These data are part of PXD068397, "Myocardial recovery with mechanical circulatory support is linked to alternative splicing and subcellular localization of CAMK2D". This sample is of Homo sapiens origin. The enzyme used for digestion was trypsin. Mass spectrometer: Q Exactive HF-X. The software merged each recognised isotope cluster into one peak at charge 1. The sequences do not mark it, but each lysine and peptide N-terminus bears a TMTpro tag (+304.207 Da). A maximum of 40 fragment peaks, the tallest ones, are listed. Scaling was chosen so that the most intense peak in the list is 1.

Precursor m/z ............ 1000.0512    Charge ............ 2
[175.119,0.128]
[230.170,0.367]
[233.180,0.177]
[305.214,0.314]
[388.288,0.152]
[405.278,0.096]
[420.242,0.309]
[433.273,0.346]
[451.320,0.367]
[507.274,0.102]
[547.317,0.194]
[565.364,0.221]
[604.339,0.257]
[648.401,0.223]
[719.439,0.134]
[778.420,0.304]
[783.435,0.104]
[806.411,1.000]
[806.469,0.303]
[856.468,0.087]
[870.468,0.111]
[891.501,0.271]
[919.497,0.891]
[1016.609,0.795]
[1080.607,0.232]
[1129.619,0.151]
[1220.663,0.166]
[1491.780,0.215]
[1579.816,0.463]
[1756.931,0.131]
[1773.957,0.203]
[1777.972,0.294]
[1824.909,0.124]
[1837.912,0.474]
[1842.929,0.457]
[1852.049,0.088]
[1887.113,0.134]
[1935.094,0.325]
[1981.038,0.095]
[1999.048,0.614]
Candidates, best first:
1) QNGW(ox)LPISAM(ox)NK 0.90
Modifications: oxidation on W4 and oxidation on M10
Chemical formula: C76[13C]14H145N19[15N]4O25S
Calculated mass: 1998.0854 Da
Precursor mass error: +1.2 ppm
Matched intensity: 54%
From protein: NADH dehydrogenase [ubiquinone] flavoprotein 2, mitochondrial (NDUFV2, P19404)
Position in protein: 89-100
Peak assignments:
[175.119,0.128] <?>
[230.170,0.367] <?>
[233.180,0.177] <?>
[305.214,0.314] <tag ion>
[388.288,0.152] <?>
[405.278,0.096] <a1>
[420.242,0.309] <?>
[433.273,0.346] <b1>
[451.320,0.367] <y1>
[507.274,0.102] <?>
[547.317,0.194] <b2>
[565.364,0.221] <y2>
[604.339,0.257] <b3>
[648.401,0.223] <y3-CH4SO>
[719.439,0.134] <y4-CH4SO>
[778.420,0.304] <a4>
[783.435,0.104] <y4>
[806.411,1.000] <b4>
[806.469,0.303] <y5-CH4SO>
[856.468,0.087] <?>
[870.468,0.111] <y5>
[891.501,0.271] <a5>
[919.497,0.891] <b5>
[1016.609,0.795] <y7-CH4SO>
[1080.607,0.232] <y7>
[1129.619,0.151] <?>
[1220.663,0.166] <?>
[1491.780,0.215] <?>
[1579.816,0.463] <?>
[1756.931,0.131] <?>
[1773.957,0.203] <?>
[1777.972,0.294] <?>
[1824.909,0.124] <?>
[1837.912,0.474] <?>
[1842.929,0.457] <?>
[1852.049,0.088] <?>
[1887.113,0.134] <?>
[1935.094,0.325] <?>
[1981.038,0.095] <?>
[1999.048,0.614] <?>